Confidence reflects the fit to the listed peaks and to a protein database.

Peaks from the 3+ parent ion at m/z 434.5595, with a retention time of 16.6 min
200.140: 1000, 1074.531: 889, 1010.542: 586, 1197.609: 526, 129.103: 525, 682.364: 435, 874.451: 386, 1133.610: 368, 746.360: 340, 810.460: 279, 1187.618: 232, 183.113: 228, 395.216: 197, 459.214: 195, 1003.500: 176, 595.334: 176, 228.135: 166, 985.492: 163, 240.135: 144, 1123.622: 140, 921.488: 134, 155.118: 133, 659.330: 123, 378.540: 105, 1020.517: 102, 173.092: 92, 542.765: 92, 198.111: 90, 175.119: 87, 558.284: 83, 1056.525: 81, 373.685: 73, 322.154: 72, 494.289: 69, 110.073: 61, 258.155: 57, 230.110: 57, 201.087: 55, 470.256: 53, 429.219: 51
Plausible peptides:
1. NLAEKSTVHM(ox)R (99%)
Modified residues: oxidation on M10; Molecular formula: C53H92N18O18S; Monoisotopic mass: 1300.6558 Da; Intensity explained: 72%; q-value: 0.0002; Stretches of unproven order: none
Assigned peaks:
  175.119 y1
  322.154 y2
  459.214 y3
  230.110 y3^2+
  558.284 y4
  659.330 y5
  746.360 y6
  373.685 y6^2+
  874.451 y7
  1003.500 y8
  1074.531 y9
  1187.618 y10
  228.135 b2
  258.155 y2-64
  395.216 y3-64
  198.111 y3-64^2+
  595.334 y5-64
  682.364 y6-64
  810.460 y7-64
  429.219 y7-17^2+
  985.492 y8-18
  1010.542 y9-64
  1056.525 y9-18
  1123.622 y10-64
  200.140 a2
  173.092 internal AE-28
  201.087 internal AE
  110.073 Imm-H

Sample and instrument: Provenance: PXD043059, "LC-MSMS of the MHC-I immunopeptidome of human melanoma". The sample comes from Homo sapiens. Sample conditions: extract: MHC class I immunoprecipitated peptides. Keep in mind that nobody digested this sample with a protease before measuring it. The instrument used was orbitrap.